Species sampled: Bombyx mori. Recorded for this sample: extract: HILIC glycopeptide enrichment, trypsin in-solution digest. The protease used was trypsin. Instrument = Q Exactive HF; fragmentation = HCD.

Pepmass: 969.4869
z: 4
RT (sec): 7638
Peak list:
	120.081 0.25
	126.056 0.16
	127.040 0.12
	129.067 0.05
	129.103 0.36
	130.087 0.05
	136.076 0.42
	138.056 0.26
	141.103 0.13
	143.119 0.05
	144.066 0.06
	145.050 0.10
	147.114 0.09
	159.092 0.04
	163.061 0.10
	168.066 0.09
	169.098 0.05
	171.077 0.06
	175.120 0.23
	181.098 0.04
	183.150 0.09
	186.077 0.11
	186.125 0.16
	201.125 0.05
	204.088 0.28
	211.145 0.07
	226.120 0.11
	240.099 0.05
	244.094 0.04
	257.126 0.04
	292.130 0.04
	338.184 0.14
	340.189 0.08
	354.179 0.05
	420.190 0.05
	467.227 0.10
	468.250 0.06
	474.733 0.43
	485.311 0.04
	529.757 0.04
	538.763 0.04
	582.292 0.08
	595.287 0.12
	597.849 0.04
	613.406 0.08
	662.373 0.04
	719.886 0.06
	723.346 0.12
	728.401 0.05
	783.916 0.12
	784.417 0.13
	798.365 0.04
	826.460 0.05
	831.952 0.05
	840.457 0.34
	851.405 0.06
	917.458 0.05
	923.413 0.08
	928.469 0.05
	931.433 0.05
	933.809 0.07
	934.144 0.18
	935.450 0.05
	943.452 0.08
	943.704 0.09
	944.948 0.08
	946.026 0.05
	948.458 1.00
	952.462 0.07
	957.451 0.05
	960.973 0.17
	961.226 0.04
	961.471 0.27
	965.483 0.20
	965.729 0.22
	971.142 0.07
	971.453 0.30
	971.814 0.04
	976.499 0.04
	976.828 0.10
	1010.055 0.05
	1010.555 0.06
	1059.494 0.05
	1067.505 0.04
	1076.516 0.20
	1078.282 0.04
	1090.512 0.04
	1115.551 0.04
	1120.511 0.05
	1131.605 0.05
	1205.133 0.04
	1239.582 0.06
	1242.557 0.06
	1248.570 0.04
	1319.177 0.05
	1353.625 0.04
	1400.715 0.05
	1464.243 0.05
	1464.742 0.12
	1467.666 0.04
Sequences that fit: {"[+57.0215]-KVSLKPEQQVEDQLPLEQNFNNYQPQQQEYR": "70%"}
Observed mass: 3873.918 Da
Ion assignments: 175.120 y1 | 338.184 y2 | 467.227 y3 | 595.287 y4 | 723.346 y5 | 851.405 y6 | 948.458 y7 | 474.733 y7²⁺ | 1076.516 y8 | 538.763 y8²⁺ | 1239.582 y9 | 1353.625 y10 | 1467.666 y11 | 186.125 b1 | 485.311 b4 | 613.406 b5 | 597.849 b10²⁺ | 662.373 b11²⁺ | 719.886 b12²⁺ | 783.916 b13²⁺ | 840.457 b14²⁺ | 1010.055 b17²⁺ | 933.809 b23³⁺ | 1464.243 b24²⁺ | 976.499 b24³⁺ | 931.433 y7-NH3 | 1059.494 y8-NH3 | 529.757 y8-H2O²⁺ | 183.150 int LP-CO | 201.125 int SL | 211.145 int LP | 226.120 int QP | 244.094 int DQ | 257.126 int QQ | 292.130 int YQ | 340.189 int PLE | 354.179 int QPQ | 468.250 int PLEQ | 582.292 int PEQQV | 120.081 imm F | 136.076 imm Y | 784.417 b13²⁺+i | 934.144 b23³⁺+i | 976.828 b24³⁺+i | 1010.555 b17²⁺+i | 1464.742 b24²⁺+i